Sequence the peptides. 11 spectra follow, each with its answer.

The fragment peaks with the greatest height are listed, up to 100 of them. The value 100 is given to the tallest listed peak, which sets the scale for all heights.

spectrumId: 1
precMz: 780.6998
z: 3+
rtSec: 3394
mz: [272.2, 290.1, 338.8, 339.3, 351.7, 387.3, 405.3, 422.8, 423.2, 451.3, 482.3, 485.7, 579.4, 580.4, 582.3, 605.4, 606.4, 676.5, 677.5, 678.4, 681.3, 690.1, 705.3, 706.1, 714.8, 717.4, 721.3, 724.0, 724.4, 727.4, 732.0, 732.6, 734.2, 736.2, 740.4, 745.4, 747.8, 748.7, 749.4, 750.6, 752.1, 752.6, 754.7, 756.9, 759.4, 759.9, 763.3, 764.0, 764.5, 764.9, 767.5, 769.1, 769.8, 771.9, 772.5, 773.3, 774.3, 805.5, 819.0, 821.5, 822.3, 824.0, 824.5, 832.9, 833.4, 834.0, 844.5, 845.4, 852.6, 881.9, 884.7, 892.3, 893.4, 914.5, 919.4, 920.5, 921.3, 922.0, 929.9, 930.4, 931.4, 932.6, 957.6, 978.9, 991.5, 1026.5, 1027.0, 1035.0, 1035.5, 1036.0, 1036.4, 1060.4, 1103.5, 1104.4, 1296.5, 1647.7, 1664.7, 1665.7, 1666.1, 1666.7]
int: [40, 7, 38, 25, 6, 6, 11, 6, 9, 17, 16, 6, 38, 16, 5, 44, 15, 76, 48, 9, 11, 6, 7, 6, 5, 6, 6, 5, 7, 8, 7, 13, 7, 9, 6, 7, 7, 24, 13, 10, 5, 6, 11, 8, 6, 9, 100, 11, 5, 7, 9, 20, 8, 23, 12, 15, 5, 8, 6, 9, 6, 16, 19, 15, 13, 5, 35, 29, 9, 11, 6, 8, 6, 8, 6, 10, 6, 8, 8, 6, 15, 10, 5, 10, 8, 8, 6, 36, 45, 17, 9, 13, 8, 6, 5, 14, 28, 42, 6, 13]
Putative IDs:
1. [TMTpro]-GDQPAASGDSDDDEPPPLPR [confident]
Calculated monoisotopic mass: 2339.0838 Da | Matched intensity: 43% | Taxon: Homo sapiens | Observed mass: 2339.078 Da
Explained peaks:
y2+: 272.2
y6++: 338.8
y4+: 482.3
y5+: 579.4
y5+ iso1: 580.4
b3+: 605.4
b3+ iso1: 606.4
y6+: 676.5
y13++: 705.3
a5+: 745.4
y14++: 748.7
b13-H2O++: 759.4
b5+: 773.3
b5+ iso1: 774.3
y7+: 805.5
b14-H2O++: 824.0
b14++: 832.9
b6+: 844.5
b7-NH3+: 914.5
y8+: 920.5
y8+ iso1: 921.3
b16++: 929.9
b7+: 931.4
b17++: 978.9
b18++: 1035.0
y9+: 1035.5
b9+: 1103.5
b9+ iso1: 1104.4
b14-NH3+: 1647.7
b14+: 1664.7

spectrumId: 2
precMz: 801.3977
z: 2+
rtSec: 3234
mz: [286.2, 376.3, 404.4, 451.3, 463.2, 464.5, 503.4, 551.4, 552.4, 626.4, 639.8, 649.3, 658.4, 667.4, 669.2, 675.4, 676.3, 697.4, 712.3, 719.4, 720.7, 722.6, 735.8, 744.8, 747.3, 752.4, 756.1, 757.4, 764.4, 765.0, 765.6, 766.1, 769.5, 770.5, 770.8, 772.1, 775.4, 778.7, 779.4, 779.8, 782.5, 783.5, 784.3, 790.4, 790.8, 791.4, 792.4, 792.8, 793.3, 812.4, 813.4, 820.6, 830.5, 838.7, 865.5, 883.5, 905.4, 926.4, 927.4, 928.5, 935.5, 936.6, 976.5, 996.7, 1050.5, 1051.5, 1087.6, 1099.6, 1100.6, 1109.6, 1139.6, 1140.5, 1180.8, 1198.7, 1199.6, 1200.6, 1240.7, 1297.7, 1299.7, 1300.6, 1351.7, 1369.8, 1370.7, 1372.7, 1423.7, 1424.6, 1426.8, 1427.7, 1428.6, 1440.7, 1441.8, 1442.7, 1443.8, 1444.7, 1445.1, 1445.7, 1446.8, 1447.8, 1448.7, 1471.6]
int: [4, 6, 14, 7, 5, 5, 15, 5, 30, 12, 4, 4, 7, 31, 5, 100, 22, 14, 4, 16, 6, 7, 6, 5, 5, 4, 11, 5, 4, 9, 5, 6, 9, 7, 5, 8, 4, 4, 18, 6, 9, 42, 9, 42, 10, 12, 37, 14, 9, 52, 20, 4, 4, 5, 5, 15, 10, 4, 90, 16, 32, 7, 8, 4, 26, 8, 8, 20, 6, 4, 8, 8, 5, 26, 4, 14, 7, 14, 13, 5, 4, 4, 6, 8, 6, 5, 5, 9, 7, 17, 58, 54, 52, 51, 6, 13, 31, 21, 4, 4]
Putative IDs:
1. [TMTpro]-GTYADDC[Carbamidomethyl]LVQR [confident]
Calculated monoisotopic mass: 1600.7840 Da | Matched intensity: 35% | Taxon: Homo sapiens | Observed mass: 1600.781 Da
Explained peaks:
y2-NH3+: 286.2
b2+: 463.2
b3+: 626.4
y5-NH3+: 658.4
y5+: 675.4
y5+ iso1: 676.3
b4+: 697.4
y6+: 790.4
p-H2O++: 792.4
b5+: 812.4
b5+ iso1: 813.4
y7+: 905.4
b6+: 927.4
b6+ iso1: 928.5
y8+: 976.5
b7+: 1087.6
y9+: 1139.6
b8+: 1200.6
y10+: 1240.7
b9+: 1299.7
b9+ iso1: 1300.6
b10+: 1427.7
b10+ iso1: 1428.6

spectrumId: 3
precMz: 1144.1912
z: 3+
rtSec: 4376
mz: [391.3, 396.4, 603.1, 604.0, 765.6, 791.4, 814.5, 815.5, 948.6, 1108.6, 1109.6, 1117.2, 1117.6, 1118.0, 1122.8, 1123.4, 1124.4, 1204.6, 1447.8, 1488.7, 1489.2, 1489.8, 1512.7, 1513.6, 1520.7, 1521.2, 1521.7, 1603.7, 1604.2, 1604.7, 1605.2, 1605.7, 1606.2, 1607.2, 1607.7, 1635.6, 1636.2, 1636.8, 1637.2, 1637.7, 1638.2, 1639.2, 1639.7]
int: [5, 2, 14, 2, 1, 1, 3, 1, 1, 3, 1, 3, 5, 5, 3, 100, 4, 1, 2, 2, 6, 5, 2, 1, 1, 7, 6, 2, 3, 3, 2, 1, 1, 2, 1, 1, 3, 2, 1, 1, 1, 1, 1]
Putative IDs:
1. [TMTpro]-TNTNVNC[Carbamidomethyl]PIEC[Carbamidomethyl]FM[Oxidation]PLDVQADREDSRE [fairly confident]
Calculated monoisotopic mass: 3429.5560 Da | Matched intensity: 4% | Taxon: Homo sapiens | Observed mass: 3429.552 Da
Explained peaks:
y3+: 391.3
b7+: 1108.6
b7+ iso1: 1109.6

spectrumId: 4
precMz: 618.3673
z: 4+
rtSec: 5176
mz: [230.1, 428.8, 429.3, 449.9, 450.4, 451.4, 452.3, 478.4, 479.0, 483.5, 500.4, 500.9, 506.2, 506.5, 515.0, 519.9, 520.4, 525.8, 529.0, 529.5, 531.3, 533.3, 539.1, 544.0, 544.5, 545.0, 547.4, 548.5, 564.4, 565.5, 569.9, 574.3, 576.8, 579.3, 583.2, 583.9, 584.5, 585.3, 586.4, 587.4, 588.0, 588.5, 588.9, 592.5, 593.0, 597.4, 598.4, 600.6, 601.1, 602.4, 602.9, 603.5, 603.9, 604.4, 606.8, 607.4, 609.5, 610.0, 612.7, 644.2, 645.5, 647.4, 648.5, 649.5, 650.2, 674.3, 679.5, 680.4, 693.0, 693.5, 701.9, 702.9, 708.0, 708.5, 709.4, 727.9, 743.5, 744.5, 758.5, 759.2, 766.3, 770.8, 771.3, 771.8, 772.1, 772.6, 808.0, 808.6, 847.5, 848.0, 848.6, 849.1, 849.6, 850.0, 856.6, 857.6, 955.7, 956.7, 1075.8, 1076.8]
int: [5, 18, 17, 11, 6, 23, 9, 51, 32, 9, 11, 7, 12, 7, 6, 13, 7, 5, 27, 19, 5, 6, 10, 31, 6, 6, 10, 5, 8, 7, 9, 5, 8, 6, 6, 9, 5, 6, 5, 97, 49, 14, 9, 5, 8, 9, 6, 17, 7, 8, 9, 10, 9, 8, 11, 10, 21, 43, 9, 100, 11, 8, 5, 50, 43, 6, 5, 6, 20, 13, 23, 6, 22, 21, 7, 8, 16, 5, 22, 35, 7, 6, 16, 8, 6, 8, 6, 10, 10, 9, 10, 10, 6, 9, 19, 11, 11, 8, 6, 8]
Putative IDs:
1. [TMTpro]-EIPVLVTQISSTNHPVK[TMTpro] [confident]
Calculated monoisotopic mass: 2469.4452 Da | Matched intensity: 42% | Taxon: Homo sapiens | Observed mass: 2469.440 Da
Explained peaks:
y5++: 449.9
y1+: 451.4
y1+ iso1: 452.3
b6++: 478.4
y11+++: 506.2
y7++: 544.0
b2+: 547.4
y8++: 587.4
b8++: 593.0
y14+++: 610.0
y9++ or b3+: 644.2
y3+: 647.4
b9++: 649.5
b10++: 693.0
y10++: 708.0
b4+: 743.5
b4+ iso1: 744.5
y11++: 758.5
y12++: 808.0
b5+: 856.6
b5+ iso1: 857.6
b6+: 955.7
b6+ iso1: 956.7

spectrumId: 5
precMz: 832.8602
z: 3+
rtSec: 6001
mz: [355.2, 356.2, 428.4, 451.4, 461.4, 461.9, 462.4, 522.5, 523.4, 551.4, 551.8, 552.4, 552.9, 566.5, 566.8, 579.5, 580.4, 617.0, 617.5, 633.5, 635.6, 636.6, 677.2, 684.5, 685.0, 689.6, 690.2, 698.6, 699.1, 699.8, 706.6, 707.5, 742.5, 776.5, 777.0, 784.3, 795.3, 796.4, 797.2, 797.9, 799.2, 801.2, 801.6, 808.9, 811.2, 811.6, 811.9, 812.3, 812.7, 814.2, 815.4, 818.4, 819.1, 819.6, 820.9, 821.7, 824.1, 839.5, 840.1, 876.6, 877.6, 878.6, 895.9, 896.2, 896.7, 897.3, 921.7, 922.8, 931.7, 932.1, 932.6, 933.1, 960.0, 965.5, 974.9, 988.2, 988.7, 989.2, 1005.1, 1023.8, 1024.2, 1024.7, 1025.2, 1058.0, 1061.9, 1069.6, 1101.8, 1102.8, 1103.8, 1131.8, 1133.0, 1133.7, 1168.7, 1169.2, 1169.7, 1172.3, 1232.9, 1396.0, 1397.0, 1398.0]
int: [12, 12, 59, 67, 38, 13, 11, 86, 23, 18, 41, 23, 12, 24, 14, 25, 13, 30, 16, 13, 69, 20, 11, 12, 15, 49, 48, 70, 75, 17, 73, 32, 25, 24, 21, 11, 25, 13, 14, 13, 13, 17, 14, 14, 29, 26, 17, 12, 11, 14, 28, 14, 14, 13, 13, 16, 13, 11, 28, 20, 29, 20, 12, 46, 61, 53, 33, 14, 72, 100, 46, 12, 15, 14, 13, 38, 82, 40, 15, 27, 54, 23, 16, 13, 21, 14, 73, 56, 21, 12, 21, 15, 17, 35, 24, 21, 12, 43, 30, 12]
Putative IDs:
1. [TMTpro]-K[TMTpro]LAPITYPQGLALAK[TMTpro] [confident]
Calculated monoisotopic mass: 2495.5661 Da | Matched intensity: 42% | Taxon: Homo sapiens | Observed mass: 2495.559 Da
Explained peaks:
y1+: 451.4
b3++: 461.4
y2+: 522.5
y2+ iso1: 523.4
y8++: 551.8
b5++: 566.5
b6++: 617.0
y3+: 635.6
y3+ iso1: 636.6
b7-H2O++ or y4-NH3+: 689.6
b7++: 698.6
y4+: 706.6
y4+ iso1: 707.5
b9++: 811.2
y5+: 819.6
y13++: 824.1
b10++: 839.5
y6+: 876.6
b11++: 896.2
b3+: 921.7
b3+ iso1: 922.8
b12++: 931.7
b13++: 988.2
b14++: 1023.8
y8+: 1101.8
y8+ iso1: 1102.8
b5+: 1131.8
b6+: 1232.9
b7+: 1396.0
b7+ iso1: 1397.0

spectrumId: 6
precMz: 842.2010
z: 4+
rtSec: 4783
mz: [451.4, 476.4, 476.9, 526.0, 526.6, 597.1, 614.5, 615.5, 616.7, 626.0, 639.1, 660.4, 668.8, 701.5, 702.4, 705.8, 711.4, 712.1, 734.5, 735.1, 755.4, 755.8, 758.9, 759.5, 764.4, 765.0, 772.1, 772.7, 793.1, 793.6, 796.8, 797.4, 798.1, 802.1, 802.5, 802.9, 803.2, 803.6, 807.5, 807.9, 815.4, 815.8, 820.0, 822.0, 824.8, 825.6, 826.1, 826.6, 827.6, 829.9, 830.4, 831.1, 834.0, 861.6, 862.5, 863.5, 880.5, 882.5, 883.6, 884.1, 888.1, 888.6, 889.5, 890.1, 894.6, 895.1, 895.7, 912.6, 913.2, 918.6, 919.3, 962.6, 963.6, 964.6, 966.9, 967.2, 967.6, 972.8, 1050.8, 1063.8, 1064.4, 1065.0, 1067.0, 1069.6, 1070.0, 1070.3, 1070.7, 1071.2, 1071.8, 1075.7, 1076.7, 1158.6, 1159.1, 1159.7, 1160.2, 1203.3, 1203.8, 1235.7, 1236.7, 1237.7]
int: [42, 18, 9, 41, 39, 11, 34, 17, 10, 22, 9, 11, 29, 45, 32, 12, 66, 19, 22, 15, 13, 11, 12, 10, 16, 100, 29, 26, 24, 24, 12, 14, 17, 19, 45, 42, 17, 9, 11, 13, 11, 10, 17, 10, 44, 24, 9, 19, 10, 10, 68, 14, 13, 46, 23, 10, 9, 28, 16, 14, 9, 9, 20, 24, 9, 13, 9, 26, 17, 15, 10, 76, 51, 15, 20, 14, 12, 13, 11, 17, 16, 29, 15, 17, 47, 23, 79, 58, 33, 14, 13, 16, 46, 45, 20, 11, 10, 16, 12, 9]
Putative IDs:
1. [TMTpro]-K[TMTpro]ITVPGNFQGHSGAQC[Carbamidomethyl]ITC[Carbamidomethyl]SYK[TMTpro] [confident]
Calculated monoisotopic mass: 3364.7842 Da | Matched intensity: 26% | Taxon: Homo sapiens | Observed mass: 3364.775 Da
Explained peaks:
y1+: 451.4
b3++: 476.4
b4++: 526.0
y2+: 614.5
y2+ iso1: 615.5
y3+: 701.5
b15+++: 711.4
b17+++: 802.5
b10++: 826.1
y4+: 861.6
y4+ iso1: 862.5
b11++: 894.6
y5+: 962.6
y5+ iso1: 963.6
b4+: 1050.8
y6+: 1075.7
y18++: 1158.6
y7+: 1235.7
y7+ iso1: 1236.7

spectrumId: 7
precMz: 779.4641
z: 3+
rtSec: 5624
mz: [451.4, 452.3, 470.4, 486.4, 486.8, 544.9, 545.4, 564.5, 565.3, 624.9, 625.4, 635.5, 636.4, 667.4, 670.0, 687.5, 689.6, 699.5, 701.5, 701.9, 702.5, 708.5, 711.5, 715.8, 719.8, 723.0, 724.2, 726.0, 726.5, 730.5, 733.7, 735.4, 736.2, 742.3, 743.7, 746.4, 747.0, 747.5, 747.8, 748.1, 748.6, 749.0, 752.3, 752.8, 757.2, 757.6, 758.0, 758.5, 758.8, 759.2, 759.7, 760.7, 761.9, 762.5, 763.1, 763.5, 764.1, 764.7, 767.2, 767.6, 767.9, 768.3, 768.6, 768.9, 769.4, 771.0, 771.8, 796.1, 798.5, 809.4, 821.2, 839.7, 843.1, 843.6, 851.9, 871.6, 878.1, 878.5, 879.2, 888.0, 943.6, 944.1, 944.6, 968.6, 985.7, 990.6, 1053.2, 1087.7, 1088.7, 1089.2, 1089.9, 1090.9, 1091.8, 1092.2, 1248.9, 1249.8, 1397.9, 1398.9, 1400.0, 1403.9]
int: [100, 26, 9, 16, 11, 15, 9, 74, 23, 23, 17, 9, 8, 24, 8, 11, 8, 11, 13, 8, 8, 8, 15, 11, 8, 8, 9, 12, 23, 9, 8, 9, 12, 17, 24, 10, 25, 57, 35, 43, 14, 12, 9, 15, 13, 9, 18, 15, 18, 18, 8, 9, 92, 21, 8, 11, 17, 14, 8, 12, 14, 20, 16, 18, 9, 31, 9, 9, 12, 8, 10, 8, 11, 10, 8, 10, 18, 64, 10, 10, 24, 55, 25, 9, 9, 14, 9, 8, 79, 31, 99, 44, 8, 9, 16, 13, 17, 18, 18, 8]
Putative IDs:
1. [TMTpro]-VTLAQTAVPVLC[Carbamidomethyl]GSALK[TMTpro] [confident]
Calculated monoisotopic mass: 2335.3794 Da | Matched intensity: 25% | Taxon: Homo sapiens | Observed mass: 2335.370 Da
Explained peaks:
y1+: 451.4
y1+ iso1: 452.3
b8++: 544.9
y2+: 564.5
y2+ iso1: 565.3
y9++: 624.9
y3+: 635.5
b4+: 689.6
b11++: 699.5
y12++: 760.7
y5-NH3+: 762.5
b16++: 943.6
b8+: 1088.7
y9+: 1248.9
y9+ iso1: 1249.8
b11+: 1397.9
b11+ iso1: 1398.9

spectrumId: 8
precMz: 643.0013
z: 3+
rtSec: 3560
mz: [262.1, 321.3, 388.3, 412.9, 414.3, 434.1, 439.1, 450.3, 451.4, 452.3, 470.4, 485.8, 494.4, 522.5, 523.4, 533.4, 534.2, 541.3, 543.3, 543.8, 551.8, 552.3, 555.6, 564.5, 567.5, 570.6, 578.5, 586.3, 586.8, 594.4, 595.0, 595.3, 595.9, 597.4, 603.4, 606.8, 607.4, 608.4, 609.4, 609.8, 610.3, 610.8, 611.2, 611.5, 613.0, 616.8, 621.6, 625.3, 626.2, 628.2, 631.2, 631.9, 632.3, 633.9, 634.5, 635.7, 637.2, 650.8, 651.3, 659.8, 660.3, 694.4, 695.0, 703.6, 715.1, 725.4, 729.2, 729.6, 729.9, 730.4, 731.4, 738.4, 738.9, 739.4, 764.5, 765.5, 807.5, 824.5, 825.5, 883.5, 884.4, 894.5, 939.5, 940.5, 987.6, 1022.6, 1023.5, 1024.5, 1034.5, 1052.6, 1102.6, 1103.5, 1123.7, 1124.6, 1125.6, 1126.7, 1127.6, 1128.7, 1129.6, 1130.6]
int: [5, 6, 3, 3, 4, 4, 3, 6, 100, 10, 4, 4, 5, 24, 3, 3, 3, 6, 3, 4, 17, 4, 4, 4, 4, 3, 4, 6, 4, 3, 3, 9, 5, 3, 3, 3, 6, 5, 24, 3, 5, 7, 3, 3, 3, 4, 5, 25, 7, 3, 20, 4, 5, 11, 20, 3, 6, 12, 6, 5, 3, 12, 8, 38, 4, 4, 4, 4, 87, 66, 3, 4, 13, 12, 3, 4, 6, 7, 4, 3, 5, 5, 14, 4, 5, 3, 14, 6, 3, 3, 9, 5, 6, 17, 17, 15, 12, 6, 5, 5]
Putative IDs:
1. [TMTpro]-QEYVDYSESAK[TMTpro] [confident]
Calculated monoisotopic mass: 1925.9868 Da | Matched intensity: 43% | Taxon: Homo sapiens | Observed mass: 1925.982 Da
Explained peaks:
y1+: 451.4
y1+ iso1: 452.3
y2+: 522.5
y2+ iso1: 523.4
b6++: 551.8
b7++: 595.3
y3+: 609.4
b8-H2O++: 650.8
b9-H2O++: 694.4
b9++: 703.6
b3+: 725.4
b10-H2O++: 729.9
b10++ or y10-H2O++: 738.9
b4+: 824.5
b5+: 939.5
b5+ iso1: 940.5
b6+: 1102.6
b6+ iso1: 1103.5

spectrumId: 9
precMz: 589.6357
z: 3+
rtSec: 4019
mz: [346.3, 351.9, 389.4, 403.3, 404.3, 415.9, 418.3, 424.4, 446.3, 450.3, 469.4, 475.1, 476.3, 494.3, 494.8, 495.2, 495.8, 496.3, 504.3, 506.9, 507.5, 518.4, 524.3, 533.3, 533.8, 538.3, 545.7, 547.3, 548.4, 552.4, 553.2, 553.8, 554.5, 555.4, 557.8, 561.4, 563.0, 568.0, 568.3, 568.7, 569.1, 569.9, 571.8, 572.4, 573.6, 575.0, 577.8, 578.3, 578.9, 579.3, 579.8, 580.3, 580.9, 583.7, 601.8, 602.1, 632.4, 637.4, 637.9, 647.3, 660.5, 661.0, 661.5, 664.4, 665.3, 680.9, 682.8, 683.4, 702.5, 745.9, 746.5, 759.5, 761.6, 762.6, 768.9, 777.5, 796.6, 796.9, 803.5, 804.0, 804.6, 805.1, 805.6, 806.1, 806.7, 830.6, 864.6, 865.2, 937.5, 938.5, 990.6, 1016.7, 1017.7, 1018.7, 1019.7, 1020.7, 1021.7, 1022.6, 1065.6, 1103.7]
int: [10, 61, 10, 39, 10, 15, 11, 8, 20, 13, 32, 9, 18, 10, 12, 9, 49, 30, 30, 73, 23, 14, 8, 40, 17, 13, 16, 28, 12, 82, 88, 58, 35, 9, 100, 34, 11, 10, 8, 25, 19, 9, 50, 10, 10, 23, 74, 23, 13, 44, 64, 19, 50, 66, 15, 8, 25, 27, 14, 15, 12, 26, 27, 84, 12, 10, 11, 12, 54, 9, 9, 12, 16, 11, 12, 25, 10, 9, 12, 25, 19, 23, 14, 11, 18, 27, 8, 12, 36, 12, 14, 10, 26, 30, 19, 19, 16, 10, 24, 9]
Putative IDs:
1. [TMTpro]-GNLLQC[Carbamidomethyl]IC[Carbamidomethyl]TGNGR [confident]
Calculated monoisotopic mass: 1765.8888 Da | Matched intensity: 31% | Taxon: Homo sapiens | Observed mass: 1765.885 Da
Explained peaks:
y3+: 346.3
y7++: 389.4
y4+: 403.3
y4+ iso1: 404.3
y8++: 469.4
b2+: 476.3
b6++: 495.8
y5+: 504.3
y9++: 533.3
b7++: 552.4
a3+: 561.4
b3-NH3+: 572.4
p-H2O+++: 583.7
b8++: 632.4
y6+: 664.4
y6+ iso1: 665.3
b4+: 702.5
y7+: 777.5
b12++: 796.9
b5+: 830.6
y8+: 937.5
y8+ iso1: 938.5
b6+: 990.6
y9+: 1065.6
b7+: 1103.7

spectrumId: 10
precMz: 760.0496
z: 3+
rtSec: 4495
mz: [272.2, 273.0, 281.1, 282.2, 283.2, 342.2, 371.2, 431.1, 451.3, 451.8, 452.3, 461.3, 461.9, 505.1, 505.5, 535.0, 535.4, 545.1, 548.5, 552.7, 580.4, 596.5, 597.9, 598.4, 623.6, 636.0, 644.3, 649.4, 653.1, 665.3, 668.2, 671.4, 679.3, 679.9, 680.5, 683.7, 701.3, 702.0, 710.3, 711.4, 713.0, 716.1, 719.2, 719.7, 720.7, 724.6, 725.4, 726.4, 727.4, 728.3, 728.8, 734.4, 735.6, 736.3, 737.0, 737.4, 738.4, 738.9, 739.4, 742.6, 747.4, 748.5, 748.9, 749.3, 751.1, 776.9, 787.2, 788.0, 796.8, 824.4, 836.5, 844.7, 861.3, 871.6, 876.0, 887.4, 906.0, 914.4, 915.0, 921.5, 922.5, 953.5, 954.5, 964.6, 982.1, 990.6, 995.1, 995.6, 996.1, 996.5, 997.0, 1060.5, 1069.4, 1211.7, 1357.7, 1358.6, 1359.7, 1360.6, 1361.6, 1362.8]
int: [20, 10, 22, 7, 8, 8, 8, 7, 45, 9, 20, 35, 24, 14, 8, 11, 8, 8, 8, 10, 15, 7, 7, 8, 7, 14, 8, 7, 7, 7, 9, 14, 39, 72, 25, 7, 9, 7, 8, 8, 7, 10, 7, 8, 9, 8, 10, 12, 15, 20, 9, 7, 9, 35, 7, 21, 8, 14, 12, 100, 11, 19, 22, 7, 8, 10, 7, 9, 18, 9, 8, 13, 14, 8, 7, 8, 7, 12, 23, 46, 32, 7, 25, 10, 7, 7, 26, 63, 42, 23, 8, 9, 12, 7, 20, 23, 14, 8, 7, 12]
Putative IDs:
1. [TMTpro]-ISSYPEDNFPDEEK[TMTpro] [fairly confident]
Calculated monoisotopic mass: 2277.1298 Da | Matched intensity: 20% | Taxon: Homo sapiens | Observed mass: 2277.127 Da
Explained peaks:
y1+: 451.3
y5++: 461.3
b2+: 505.5
y6++: 535.0
y2+: 580.4
y8++: 649.4
b9++: 679.3
b10++: 728.3
y4+: 824.4
y12++: 887.4
b13++: 914.4
y5+: 921.5
y5+ iso1: 922.5
a6+: 953.5
b9+: 1357.7

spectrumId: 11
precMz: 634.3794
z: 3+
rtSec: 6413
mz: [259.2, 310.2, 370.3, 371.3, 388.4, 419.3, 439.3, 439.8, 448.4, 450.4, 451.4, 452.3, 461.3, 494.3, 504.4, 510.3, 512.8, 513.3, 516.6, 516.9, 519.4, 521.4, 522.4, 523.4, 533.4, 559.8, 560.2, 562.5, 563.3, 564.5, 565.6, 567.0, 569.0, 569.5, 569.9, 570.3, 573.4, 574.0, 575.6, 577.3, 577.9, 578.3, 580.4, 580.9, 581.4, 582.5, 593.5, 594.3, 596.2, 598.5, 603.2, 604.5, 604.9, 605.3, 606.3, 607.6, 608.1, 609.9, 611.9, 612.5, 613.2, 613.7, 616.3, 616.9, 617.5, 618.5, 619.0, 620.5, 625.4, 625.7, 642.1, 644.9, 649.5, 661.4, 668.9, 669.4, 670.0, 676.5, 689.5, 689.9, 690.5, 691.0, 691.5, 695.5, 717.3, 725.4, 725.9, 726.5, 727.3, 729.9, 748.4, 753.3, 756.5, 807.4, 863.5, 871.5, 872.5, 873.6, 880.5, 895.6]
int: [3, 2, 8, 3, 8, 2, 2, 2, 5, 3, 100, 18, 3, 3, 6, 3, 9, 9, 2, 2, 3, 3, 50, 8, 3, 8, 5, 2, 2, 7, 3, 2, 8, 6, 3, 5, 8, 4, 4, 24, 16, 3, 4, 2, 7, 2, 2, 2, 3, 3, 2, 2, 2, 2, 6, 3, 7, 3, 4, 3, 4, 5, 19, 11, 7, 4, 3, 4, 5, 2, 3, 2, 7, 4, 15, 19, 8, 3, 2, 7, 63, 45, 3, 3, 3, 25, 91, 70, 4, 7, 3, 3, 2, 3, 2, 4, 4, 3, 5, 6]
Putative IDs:
1. [TMTpro]-FAATTVEEILAK[TMTpro] [confident]
Calculated monoisotopic mass: 1900.1167 Da | Matched intensity: 24% | Taxon: Homo sapiens | Observed mass: 1900.116 Da
Explained peaks:
y1+: 451.4
b7++: 512.8
y2+: 522.4
b8++: 577.3
b4+: 695.5
y11++: 725.4
b6+: 895.6

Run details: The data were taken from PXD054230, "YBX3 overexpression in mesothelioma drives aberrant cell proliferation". Species: Homo sapiens. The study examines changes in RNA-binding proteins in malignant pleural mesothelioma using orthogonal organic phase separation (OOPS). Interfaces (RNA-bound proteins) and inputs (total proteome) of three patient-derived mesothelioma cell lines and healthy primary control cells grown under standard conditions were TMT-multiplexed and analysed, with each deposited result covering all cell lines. Recorded for this sample: material: cultured cells; extract: OOPS interface (RNA-bound proteins); mixed conditions: mesothelioma patient-derived cell lines 7T, 8T, 13T and healthy primary control cells. Proteolysis was carried out with trypsin. The instrument in this experiment was Orbitrap Fusion Lumos; ions were fragmented by CID. MS2 resolution: low (0.5 m/z tolerance).